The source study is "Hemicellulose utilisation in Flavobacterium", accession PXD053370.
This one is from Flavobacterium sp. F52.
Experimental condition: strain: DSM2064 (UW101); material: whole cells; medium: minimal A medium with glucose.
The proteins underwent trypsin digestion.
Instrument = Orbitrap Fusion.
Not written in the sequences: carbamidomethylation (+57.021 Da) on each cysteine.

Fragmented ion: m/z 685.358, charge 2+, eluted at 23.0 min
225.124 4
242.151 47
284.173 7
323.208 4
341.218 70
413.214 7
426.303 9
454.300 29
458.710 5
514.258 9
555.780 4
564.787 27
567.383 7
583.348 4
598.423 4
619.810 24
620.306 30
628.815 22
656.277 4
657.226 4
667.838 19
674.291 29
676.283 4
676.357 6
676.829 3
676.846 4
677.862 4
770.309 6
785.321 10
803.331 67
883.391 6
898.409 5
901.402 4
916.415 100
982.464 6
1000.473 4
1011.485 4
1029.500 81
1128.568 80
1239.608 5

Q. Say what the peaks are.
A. 284.173 y2 +HK | 413.214 y3 +E | 514.258 y4 +T | 674.291 y5 +C | 803.331 y6 +E | 916.415 y7 +L | 458.710 y7++ | 1029.500 y8 +I | 1128.568 y9 +V | 564.787 y9++ | 628.815 y10++ +Q | 242.151 b2 +IQ | 341.218 b3 +V | 454.300 b4 +I | 567.383 b5 +L | 656.277 y5-H2O | 785.321 y6-H2O | 898.409 y7-H2O | 1011.485 y8-H2O | 555.780 y9-H2O++ | 1239.608 y10-NH3 | 619.810 y10-H2O++ | 620.306 y10-NH3++ | 225.124 b2-NH3 | 323.208 b3-H2O | 426.303 a4 | 676.357 prec-H2O++ | 676.846 prec-NH3++

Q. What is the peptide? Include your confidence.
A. IQVILECTEHK (prob. 99%)

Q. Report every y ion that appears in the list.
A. y2, y3, y4, y5, y6, y7, y8, y9 and y10.

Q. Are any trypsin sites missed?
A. None present.

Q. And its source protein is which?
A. Large ribosomal subunit protein bL33 (rpmG, A0A0X8C847, Flavobacterium columnare), residues 8 to 18.